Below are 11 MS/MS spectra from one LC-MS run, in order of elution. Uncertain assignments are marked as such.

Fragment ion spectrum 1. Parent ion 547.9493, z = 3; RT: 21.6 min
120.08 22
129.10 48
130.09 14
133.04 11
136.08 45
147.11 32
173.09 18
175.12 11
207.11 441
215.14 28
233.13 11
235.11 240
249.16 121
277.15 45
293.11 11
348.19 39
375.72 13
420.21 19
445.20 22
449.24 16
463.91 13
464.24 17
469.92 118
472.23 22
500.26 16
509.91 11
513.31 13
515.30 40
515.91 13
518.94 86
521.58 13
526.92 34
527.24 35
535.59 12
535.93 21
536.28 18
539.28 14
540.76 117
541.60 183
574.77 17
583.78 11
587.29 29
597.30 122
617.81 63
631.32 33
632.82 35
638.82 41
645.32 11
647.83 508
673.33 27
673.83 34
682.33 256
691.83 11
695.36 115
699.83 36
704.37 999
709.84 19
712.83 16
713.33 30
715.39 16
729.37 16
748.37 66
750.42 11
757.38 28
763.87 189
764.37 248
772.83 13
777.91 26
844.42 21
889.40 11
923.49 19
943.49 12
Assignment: SFLTLHERTHTGDK
Estimated probability: 0.99
Competing matches: none close
Formula: C71H112N22O23
Mass error: -0.6 ppm
Annotated peaks: F immonium at 120.08, y1-H2O at 129.10, y1-NH3 at 130.09, y1 at 147.11, a2 at 207.11, int LT at 215.14, b2 at 235.11, b3 at 348.19, y4 at 420.21, b4 at 449.24, y12+++ at 469.92, y8++ at 472.23, y13+++ at 518.94, y9++ at 540.76, y10++ at 597.30, y11-H2O++ at 638.82, y11++ at 647.83, y12-H2O++ at 695.36, y12++ at 704.37, b13++ at 748.37, y13++ at 777.91

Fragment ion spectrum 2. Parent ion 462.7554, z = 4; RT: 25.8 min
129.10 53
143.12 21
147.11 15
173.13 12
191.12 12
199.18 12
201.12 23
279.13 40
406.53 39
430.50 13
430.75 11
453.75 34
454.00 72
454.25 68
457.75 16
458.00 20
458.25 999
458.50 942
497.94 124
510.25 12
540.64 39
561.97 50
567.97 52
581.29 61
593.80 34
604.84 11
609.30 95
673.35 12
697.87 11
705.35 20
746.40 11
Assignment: EVKPWHRWTLRPDK
Estimated probability: 0.90
Competing matches: none close
Formula: C86H130N26O20
Mass error: -1.6 ppm
Annotated peaks: y1-H2O at 129.10, y1 at 147.11, a2 at 201.12, y13++++ at 430.50, y13++++ isotope at 430.75, y7++ at 458.25, precursor-NH3++++ at 458.50, y11+++ at 497.94, y12+++ at 540.64, b13+++ at 567.97, y9++ at 604.84, y10++ at 697.87, y11++ at 746.40

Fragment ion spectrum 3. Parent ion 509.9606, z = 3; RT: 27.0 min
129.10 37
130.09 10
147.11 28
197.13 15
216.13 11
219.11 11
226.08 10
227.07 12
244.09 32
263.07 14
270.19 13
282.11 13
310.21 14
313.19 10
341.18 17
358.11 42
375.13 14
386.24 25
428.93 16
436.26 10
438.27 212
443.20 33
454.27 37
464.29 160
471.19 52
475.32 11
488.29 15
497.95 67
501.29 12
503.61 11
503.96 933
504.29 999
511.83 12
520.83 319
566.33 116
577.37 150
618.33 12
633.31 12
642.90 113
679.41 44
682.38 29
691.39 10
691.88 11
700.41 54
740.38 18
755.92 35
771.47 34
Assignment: QDMLLRPGAAISKK
Estimated probability: 0.99
Competing matches: none close
Formula: C66H118N20O19S
Mass error: -0.2 ppm
Annotated peaks: y1-H2O at 129.10, y1-NH3 at 130.09, y1 at 147.11, int SK at 216.13, b2-H2O at 226.08, b2-NH3 at 227.07, b2 at 244.09, int LR at 270.19, int GAAI at 313.19, b3-NH3 at 358.11, b3 at 375.13, y8++ at 386.24, y12+++ at 428.93, y9++ at 464.29, b4-NH3 at 471.19, y4 at 475.32, precursor-H2O+++ at 503.96, precursor-NH3+++ at 504.29, y10-H2O++ at 511.83, y10++ at 520.83, y11++ at 577.37, b12-H2O++ at 618.33, y12++ at 642.90, b13-H2O++ at 682.38, b13++ at 691.39, b13++ isotope at 691.88, y13++ at 700.41, b6-NH3 at 740.38, y8 at 771.47

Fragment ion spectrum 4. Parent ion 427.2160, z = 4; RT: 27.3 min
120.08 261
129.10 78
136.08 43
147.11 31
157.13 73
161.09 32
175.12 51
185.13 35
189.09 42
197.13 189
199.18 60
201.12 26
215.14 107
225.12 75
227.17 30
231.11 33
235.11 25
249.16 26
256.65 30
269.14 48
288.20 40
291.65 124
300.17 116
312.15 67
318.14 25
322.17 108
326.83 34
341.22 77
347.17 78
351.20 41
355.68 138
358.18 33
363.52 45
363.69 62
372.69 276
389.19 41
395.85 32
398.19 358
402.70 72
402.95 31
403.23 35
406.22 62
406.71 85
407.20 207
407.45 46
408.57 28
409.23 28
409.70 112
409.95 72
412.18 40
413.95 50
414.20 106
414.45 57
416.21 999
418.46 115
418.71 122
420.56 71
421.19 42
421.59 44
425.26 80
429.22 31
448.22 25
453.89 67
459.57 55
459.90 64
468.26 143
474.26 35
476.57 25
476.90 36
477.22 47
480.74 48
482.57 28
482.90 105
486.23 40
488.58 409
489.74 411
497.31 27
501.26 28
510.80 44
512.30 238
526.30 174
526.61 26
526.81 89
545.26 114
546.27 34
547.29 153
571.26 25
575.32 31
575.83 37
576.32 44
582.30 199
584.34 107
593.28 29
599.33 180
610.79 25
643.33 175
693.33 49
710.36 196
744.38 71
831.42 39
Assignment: ELSRNQFSTMSHLR
Estimated probability: 0.99
Competing matches: none close
Formula: C71H116N24O23S
Mass error: -1.0 ppm
Annotated peaks: F immonium at 120.08, int ST-CO at 161.09, y1 at 175.12, int ST at 189.09, int LS at 201.12, a2 at 215.14, b2-H2O at 225.12, int FS at 235.11, y4++ at 256.65, y2 at 288.20, b5-H2O++ at 291.65, b3-H2O at 312.15, y5++ at 322.17, y8+++ at 326.83, b6-H2O++ at 355.68, y6-H2O++ at 363.69, y6++ at 372.69, y7-H2O++ at 407.20, y7++ at 416.21, y3 at 425.26, b7-H2O++ at 429.22, y11+++ at 459.57, y11+++ isotope at 459.90, b4-H2O at 468.26, y8-H2O++ at 480.74, y12+++ at 488.58, y8++ at 489.74, y4 at 512.30, y9-NH3++ at 545.26, b5-H2O at 582.30, y10++ at 610.79, y5 at 643.33, b6-H2O at 710.36, y6 at 744.38, y7 at 831.42

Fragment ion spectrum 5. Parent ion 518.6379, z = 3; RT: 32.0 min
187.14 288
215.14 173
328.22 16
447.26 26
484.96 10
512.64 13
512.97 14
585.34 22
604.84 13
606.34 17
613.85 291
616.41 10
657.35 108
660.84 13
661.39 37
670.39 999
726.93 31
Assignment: TLLGSEHSLLIRSK
Estimated probability: 0.90
Competing matches: none close
Formula: C68H120N20O21
Mass error: -1.2 ppm
Annotated peaks: a2 at 187.14, b2 at 215.14, b3 at 328.22, y12+++ at 447.26, y13+++ at 484.96, precursor-H2O+++ at 512.64, precursor-H2O+++ isotope at 512.97, y10++ at 585.34, y11-H2O++ at 604.84, y11++ at 613.85, y5 at 616.41, y12-H2O++ at 661.39, y12++ at 670.39, y13++ at 726.93

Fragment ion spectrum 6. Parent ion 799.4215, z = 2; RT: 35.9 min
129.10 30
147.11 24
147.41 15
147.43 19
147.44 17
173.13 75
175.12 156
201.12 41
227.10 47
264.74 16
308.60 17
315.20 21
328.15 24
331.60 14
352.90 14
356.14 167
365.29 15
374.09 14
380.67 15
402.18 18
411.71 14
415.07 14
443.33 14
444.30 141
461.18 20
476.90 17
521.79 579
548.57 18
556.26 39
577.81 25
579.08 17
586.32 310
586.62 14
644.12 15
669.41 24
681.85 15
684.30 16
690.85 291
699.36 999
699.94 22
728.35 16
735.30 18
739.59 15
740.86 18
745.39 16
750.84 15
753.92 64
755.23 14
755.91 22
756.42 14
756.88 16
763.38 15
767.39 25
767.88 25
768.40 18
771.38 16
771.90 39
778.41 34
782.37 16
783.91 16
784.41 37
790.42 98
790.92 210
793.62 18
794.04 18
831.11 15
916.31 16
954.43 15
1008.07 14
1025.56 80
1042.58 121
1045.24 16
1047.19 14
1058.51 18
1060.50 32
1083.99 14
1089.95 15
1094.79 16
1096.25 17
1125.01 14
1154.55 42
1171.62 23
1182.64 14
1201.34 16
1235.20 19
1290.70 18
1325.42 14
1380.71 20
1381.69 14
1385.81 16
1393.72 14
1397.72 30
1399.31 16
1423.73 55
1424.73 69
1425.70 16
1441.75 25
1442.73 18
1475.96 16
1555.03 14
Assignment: SLPEEPC[Carbamidomethyl]VLEIRR
Estimated probability: 0.99
Competing matches: none close
Formula: C68H116N20O22S
Mass error: -0.6 ppm
Annotated peaks: a2 at 173.13, y1 at 175.12, b2 at 201.12, int PE at 227.10, int PEE at 356.14, y3 at 444.30, y8++ at 521.79, b5 at 556.26, y9++ at 586.32, y5-NH3 at 669.41, y11-NH3++ at 690.85, y11++ at 699.36, y12++ at 755.91, precursor-H2O++ at 790.42, y8-NH3 at 1025.56, y8 at 1042.58, y9 at 1171.62, y11-NH3 at 1380.71, y11 at 1397.72, b12 at 1423.73, b12 isotope at 1424.73

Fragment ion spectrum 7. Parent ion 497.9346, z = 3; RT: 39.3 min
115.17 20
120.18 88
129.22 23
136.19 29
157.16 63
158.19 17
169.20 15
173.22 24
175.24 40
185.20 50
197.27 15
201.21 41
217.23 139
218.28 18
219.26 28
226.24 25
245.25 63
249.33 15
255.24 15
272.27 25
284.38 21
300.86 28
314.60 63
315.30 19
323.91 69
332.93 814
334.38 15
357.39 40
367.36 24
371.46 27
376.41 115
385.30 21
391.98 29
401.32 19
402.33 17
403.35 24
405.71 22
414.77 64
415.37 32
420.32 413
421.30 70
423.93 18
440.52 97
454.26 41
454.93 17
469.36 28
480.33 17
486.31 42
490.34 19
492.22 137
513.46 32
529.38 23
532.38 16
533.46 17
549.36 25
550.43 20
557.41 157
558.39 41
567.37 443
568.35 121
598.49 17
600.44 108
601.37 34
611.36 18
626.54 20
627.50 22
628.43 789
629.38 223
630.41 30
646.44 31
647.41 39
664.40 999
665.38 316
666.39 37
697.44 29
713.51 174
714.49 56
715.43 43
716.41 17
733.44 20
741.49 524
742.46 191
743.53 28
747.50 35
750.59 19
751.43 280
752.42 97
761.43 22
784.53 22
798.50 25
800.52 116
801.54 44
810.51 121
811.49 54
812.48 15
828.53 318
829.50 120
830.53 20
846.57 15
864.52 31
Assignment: DRLTAALSPFSGTR
Estimated probability: 0.60
Competing matches: none close
Annotated peaks: b9-H2O++ at 454.26

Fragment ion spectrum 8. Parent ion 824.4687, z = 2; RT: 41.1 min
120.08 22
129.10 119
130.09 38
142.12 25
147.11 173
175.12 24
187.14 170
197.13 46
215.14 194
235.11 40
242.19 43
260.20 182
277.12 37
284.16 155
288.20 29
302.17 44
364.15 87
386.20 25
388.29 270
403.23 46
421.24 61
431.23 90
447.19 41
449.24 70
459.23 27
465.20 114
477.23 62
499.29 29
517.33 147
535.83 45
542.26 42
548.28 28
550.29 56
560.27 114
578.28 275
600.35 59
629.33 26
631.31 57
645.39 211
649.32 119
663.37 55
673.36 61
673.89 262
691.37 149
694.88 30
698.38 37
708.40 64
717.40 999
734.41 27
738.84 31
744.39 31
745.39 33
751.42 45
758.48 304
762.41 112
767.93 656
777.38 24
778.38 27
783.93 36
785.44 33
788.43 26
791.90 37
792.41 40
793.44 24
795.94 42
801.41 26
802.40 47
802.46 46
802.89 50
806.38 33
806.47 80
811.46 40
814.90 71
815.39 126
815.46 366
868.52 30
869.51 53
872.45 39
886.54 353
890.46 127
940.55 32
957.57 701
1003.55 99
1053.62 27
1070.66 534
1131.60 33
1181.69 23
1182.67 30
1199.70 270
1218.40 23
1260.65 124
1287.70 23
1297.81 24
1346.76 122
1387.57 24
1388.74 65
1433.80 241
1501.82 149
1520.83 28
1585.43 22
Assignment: ITSFELAQLQEKLK
Estimated probability: 0.99
Competing matches: none close
Formula: C75H126N18O23
Mass error: -0.9 ppm
Annotated peaks: F immonium at 120.08, y1-H2O at 129.10, y1-NH3 at 130.09, y1 at 147.11, a2 at 187.14, b2-H2O at 197.13, b2 at 215.14, int SF at 235.11, y2-H2O at 242.19, y2 at 260.20, int FE at 277.12, b3-H2O at 284.16, b3 at 302.17, int SFE at 364.15, int QEK at 386.20, y3 at 388.29, a4 at 421.24, b4-H2O at 431.23, b4 at 449.24, int TSFE at 465.20, int SFEL at 477.23, int LQEK at 499.29, y4 at 517.33, y9++ at 535.83, a5 at 550.29, b5-H2O at 560.27, b5 at 578.28, y10++ at 600.35, y5 at 645.39, a6 at 663.37, b6-H2O at 673.36, y11++ at 673.89, b6 at 691.37, b12++ at 694.88, y12-H2O++ at 708.40, y12++ at 717.40, a7 at 734.41, b7-H2O at 744.39, b13++ at 751.42, y6 at 758.48, b7 at 762.41, y13++ at 767.93, precursor-H2O++ at 815.46, y7-H2O at 868.52, y7-NH3 at 869.51, b8-H2O at 872.45, y7 at 886.54, b8 at 890.46, y8-NH3 at 940.55, y8 at 957.57, b9 at 1003.55, y9 at 1070.66, b10 at 1131.60, y10-H2O at 1181.69, y10-NH3 at 1182.67, y10 at 1199.70, b11 at 1260.65, y11 at 1346.76, b12 at 1388.74, y12 at 1433.80, b13 at 1501.82

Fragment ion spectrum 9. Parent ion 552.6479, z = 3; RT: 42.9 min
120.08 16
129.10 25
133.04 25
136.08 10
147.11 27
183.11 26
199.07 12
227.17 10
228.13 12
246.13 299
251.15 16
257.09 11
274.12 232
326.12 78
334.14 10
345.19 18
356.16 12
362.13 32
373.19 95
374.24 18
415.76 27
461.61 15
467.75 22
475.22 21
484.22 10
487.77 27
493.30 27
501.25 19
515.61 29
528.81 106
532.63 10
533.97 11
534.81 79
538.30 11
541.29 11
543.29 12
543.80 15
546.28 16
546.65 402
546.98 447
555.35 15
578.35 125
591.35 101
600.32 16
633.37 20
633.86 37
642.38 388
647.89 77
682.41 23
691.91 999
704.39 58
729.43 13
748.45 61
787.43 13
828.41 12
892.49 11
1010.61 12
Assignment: C[Carbamidomethyl]LVQVAFRPVLPEK
Estimated probability: 0.99
Competing matches: none close
Formula: C76H126N20O19S
Mass error: -0.6 ppm
Annotated peaks: F immonium at 120.08, y1-H2O at 129.10, a1 at 133.04, y1 at 147.11, int VQ at 228.13, a2 at 246.13, b2 at 274.12, a3 at 345.19, b3 at 373.19, y12+++ at 461.61, b4-NH3 at 484.22, b8++ at 487.77, y8++ at 493.30, b4 at 501.25, y9++ at 528.81, precursor-H2O+++ at 546.65, precursor-NH3+++ at 546.98, y10++ at 578.35, b5 at 600.32, y6 at 682.41, y12++ at 691.91, y13++ at 748.45

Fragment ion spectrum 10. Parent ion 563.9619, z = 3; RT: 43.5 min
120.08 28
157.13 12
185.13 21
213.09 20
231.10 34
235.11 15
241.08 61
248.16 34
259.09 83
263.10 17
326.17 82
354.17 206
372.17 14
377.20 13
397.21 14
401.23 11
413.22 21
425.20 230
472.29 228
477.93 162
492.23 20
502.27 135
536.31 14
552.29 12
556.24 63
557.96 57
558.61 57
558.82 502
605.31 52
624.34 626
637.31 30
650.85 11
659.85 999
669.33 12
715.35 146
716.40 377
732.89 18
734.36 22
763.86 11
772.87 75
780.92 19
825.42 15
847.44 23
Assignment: EEIAMLRLELDETK
Estimated probability: 0.99
Competing matches: none close
Formula: C72H124N18O26S
Mass error: -1.0 ppm
Annotated peaks: int IA-CO at 157.13, int IA at 185.13, a2 at 231.10, b2-H2O at 241.08, y2 at 248.16, b2 at 259.09, b3-H2O at 354.17, b3 at 372.17, y3 at 377.20, int MLR at 401.23, b7-H2O++ at 413.22, b4-H2O at 425.20, y12+++ at 477.93, y4 at 492.23, y8++ at 502.27, b5-H2O at 556.24, precursor-H2O+++ at 557.96, y9++ at 558.82, y5 at 605.31, y10++ at 624.34, y11-H2O++ at 650.85, y11++ at 659.85, b6-H2O at 669.33, y12++ at 716.40, y6 at 734.36, y13++ at 780.92, y7 at 847.44

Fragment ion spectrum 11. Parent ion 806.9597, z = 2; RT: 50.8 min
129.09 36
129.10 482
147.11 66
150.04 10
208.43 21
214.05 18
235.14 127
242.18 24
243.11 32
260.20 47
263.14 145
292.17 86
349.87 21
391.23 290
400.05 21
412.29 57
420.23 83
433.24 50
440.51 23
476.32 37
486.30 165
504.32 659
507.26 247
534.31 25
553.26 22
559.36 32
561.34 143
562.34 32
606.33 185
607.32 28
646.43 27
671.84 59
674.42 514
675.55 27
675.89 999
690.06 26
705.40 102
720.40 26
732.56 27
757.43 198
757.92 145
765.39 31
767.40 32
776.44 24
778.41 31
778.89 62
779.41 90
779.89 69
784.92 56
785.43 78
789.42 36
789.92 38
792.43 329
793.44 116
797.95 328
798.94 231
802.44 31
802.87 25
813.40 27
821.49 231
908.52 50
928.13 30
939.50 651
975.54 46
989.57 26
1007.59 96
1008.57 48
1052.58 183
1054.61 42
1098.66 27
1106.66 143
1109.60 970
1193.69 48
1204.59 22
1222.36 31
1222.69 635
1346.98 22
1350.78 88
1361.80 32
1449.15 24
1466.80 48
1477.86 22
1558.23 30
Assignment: VYKLGIFSVVSC[Carbamidomethyl]LK
Estimated probability: 0.99
Competing matches: none close
Formula: C76H125N17O19S
Mass error: -0.6 ppm
Annotated peaks: y1-H2O at 129.10, y1 at 147.11, a2 at 235.14, y2-H2O at 242.18, y2 at 260.20, b2 at 263.14, int YK at 292.17, b3 at 391.23, int KLGI at 412.29, y3 at 420.23, int FSVV at 433.24, a4 at 476.32, b4-H2O at 486.30, b4 at 504.32, y4 at 507.26, b5 at 561.34, y5 at 606.33, a6 at 646.43, b6 at 674.42, y12++ at 675.89, y6 at 705.40, y13++ at 757.43, y7 at 792.43, precursor-H2O++ at 797.95, b7 at 821.49, b8 at 908.52, y8 at 939.50, b9 at 1007.59, y9 at 1052.58, b10 at 1106.66, y10 at 1109.60, b11 at 1193.69, y11 at 1222.69, y12 at 1350.78, b13 at 1466.80

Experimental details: Recorded for this sample: run type: standard. Fragmentation by HCD. These are synthetic peptides, not a digest.